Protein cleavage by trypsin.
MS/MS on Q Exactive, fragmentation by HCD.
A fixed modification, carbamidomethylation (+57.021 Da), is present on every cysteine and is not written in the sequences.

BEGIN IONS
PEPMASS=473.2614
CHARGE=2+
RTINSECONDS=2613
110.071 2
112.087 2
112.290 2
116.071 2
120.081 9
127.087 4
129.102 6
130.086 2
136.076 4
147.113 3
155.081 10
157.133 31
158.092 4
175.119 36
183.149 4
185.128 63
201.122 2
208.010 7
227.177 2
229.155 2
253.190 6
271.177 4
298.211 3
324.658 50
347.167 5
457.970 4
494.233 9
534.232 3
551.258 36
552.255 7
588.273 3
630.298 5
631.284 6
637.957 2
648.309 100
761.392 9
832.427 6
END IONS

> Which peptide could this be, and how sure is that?
LALPGFGDR [0.99]

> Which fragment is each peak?
immonium R-NH3 at 112.087, immonium F at 120.081, int PG-CO at 127.087, int PG at 155.081, a2+ at 157.133, y1-NH3+ at 158.092, y1+ at 175.119, b2+ at 185.128, b3+ at 298.211, y6++ at 324.658, y3+ at 347.167, y4+ at 494.233, y5-NH3+ at 534.232, y5+ at 551.258, y6-H2O+ at 630.298, y6-NH3+ at 631.284, y6+ at 648.309, y7+ at 761.392, y8+ at 832.427